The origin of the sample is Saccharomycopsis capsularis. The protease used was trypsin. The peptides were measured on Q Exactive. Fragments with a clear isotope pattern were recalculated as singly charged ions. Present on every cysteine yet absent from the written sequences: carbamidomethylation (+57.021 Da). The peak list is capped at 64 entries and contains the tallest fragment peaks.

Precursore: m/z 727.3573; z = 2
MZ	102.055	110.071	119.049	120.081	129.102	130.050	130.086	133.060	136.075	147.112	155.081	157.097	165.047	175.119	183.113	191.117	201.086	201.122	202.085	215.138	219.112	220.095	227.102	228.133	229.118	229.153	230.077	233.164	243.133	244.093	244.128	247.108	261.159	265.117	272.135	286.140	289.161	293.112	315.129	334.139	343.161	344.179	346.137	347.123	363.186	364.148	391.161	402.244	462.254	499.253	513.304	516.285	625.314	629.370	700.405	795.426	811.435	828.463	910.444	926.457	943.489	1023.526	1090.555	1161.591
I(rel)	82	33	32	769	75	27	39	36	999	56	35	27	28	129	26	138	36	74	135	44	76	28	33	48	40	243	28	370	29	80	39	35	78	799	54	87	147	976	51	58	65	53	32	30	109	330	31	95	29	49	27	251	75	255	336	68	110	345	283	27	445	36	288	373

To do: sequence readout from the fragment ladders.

Given a precursor m/z of 727.3573 and a charge of 2+, the neutral mass equals 1452.700 Da.

The y series goes from the C-terminus, and its starting value is water plus a proton (19.018):
y1 175.119: +156.101 = R
y2 289.161: +114.042 = N
y3 402.244: +113.083 = L/I
y4 516.285: +114.041 = N
y5 629.370: +113.085 = L/I
y6 700.405: +71.035 = A
y7 828.463: +128.058 = Q
y8 943.489: +115.026 = D
y9 1090.555: +147.066 = F
y10 1161.591: +71.036 = A
Step from the last y ion to MH+: 292.12 = a gap that could be E + Y

b series | from N-terminus | start H+ (1.007):
b2 293.112: +292.105 = a gap that could be E + Y
b3 364.148: +71.036 = A

Sequence with mass gaps: [gap 292.105]AFDQALNLNR. L is written for L/I.

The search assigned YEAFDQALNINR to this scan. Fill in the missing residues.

YE accounts for the 292.105 gap (calc. 292.106).
The whole peptide comes to 1452.700 Da, against 1452.700 measured.

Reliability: 99%
Annotated peaks:
| m/z | ion |
|---|---|
| 102.055 | E immonium |
| 120.081 | F immonium |
| 136.075 | Y immonium |
| 175.119 | y1 |
| 191.117 | int. AF-CO |
| 201.086 | int. EA |
| 219.112 | int. AF |
| 228.133 | int. LN |
| 244.093 | int. DQ |
| 265.117 | a2 |
| 272.135 | y2-NH3 |
| 289.161 | y2 |
| 293.112 | b2 |
| 315.129 | int. DQA |
| 334.139 | int. AFD |
| 346.137 | b3-H2O |
| 364.148 | b3 |
| 391.161 | int. FDQ |
| 402.244 | y3 |
| 516.285 | y4 |
| 629.370 | y5 |
| 700.405 | y6 |
| 811.435 | y7-NH3 |
| 828.463 | y7 |
| 926.457 | y8-NH3 |
| 943.489 | y8 |
| 1090.555 | y9 |
| 1161.591 | y10 |